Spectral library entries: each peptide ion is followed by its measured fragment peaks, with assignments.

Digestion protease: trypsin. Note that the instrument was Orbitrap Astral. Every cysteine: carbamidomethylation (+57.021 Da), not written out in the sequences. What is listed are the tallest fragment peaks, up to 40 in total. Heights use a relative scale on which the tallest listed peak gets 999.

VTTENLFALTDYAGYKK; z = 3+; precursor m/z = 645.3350
120.081 | 419 immonium F
128.107 | 426
129.102 | 238 y1-H2O
136.075 | 166 immonium Y
138.091 | 116
147.113 | 142 y1
155.118 | 134
173.128 | 999 a2
175.119 | 154
183.112 | 119 b2-H2O
185.092 | 171 internal TT-H2O
200.139 | 197 internal NL-CO
201.123 | 536 b2
203.102 | 224 internal TT
228.134 | 112 internal NL
231.097 | 268 internal TE
275.207 | 164 y2
284.161 | 203 b3-H2O
345.140 | 337 internal TEN
430.229 | 113
458.224 | 209 internal TENL
495.292 | 200 y4
530.279 | 214
559.270 | 160
566.330 | 141 y5
601.306 | 136
639.331 | 111 prec-H2O^3
659.322 | 202
729.391 | 280 y6
752.898 | 125
760.336 | 115
816.919 | 121 y14^2
817.416 | 162 y14^2 iso1
840.421 | 122
844.419 | 315 y7
867.440 | 303 y15^2
945.467 | 673 y8
1058.552 | 359 y9
1129.586 | 531 y10
1276.657 | 376 y11
Certainty: 99%

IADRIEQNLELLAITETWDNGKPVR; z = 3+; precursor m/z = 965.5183
129.102 | 453
175.119 | 259 y1
371.240 | 434 y3
470.744 | 297 b8^2
527.288 | 309 b9^2
591.808 | 999 b10^2
639.843 | 232 b11-NH3^2
648.350 | 552 b11^2
670.397 | 234 y6
785.430 | 230 y7
900.951 | 475
971.504 | 319 y8
1072.554 | 351 y9
1155.039 | 230
1156.044 | 242
1182.609 | 617 b10
1201.597 | 446 y10
1295.693 | 433 b11
1302.645 | 798 y11
1408.775 | 232 b12
1415.726 | 305 y12
1479.817 | 275 b13
1486.763 | 377 y13
Certainty: 99%